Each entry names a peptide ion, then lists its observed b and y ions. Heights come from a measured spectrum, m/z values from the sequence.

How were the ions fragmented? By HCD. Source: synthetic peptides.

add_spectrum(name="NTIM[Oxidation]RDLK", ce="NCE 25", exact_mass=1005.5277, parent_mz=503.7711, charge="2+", mz=[147.113, 216.098, 260.197, 329.182, 396.226, 446.750, 531.325, 678.360, 747.345, 791.444, 860.429], y=[18.0, 14.0, 100.0, 1.0, 8.0, 10.0, 2.0, 12.0, 100.0, 15.0, 16.0], annotation=["y1", "b2", "y2", "b3", "y6(2+)", "y7(2+)", "y4", "y5", "b6", "y6", "b7"])

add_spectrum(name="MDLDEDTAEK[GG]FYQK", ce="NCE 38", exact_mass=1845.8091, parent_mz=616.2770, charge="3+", mz=[147.113, 247.075, 275.171, 360.159, 438.235, 475.186, 585.303, 604.228, 827.441, 956.484, 1027.521, 1128.568, 1243.595, 1372.638], y=[72.0, 100.0, 31.0, 16.0, 59.0, 16.0, 79.0, 12.0, 61.0, 62.0, 52.0, 26.0, 29.0, 11.0], annotation=["y1", "b2", "y2", "b3", "y3", "b4", "y4", "b5", "y5", "y6", "y7", "y8", "y9", "y10"])

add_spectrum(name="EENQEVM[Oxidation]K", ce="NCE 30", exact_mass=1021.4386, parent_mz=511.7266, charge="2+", mz=[147.113, 259.092, 294.148, 373.135, 382.684, 393.217, 522.259, 650.318, 764.361, 893.403], y=[72.0, 24.0, 100.0, 7.0, 26.0, 58.0, 82.0, 30.0, 68.0, 6.0], annotation=["y1", "b2", "y2", "b3", "y6(2+)", "y3", "y4", "y5", "y6", "y7"])